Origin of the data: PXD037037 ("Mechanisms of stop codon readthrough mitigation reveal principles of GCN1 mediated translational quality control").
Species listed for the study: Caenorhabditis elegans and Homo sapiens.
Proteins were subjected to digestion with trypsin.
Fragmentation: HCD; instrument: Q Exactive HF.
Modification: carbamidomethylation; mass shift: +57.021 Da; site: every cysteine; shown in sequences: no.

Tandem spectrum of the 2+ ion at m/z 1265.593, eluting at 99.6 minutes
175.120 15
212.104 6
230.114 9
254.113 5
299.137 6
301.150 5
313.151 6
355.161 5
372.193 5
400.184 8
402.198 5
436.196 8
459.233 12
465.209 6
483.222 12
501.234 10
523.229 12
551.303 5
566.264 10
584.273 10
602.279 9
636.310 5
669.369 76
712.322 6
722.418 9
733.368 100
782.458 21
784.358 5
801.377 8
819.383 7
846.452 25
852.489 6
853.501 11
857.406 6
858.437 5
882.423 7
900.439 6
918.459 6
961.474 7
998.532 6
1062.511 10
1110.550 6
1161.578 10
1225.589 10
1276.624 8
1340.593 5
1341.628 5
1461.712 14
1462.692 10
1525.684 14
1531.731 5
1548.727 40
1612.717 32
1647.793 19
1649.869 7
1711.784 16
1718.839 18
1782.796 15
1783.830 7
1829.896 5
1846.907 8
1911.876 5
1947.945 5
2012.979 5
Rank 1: GATSTTTQAVSGQDYTDIPLSNM[+15.9949]R
Match confidence: secure
Runners-up: none close
Mods: oxidation on M23
Molecular formula: C103H168N30O42S
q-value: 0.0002
Taxon: Caenorhabditis elegans
Measured neutral mass: 2529.171 Da
What each peak is:
175.120 → y1
436.196 → y3
523.229 → y4
636.310 → y5
733.368 → y6
846.452 → y7
961.474 → y8
1225.589 → y10
1340.593 → y11
1525.684 → y13
1612.717 → y14
1711.784 → y15
230.114 → b3
819.383 → b9
918.459 → b10
1062.511 → b12
459.233 → y4-CH4SO
669.369 → y6-CH4SO
998.532 → y9-CH4SO
1276.624 → y11-CH4SO
1548.727 → y14-CH4SO
1647.793 → y15-CH4SO
1718.839 → y16-CH4SO
1947.945 → y18-CH4SO
212.104 → b3-H2O
299.137 → b4-H2O
400.184 → b5-H2O
501.234 → b6-H2O
602.279 → b7-H2O
801.377 → b9-H2O
900.439 → b10-H2O
301.150 → internal TQA
402.198 → internal TTQA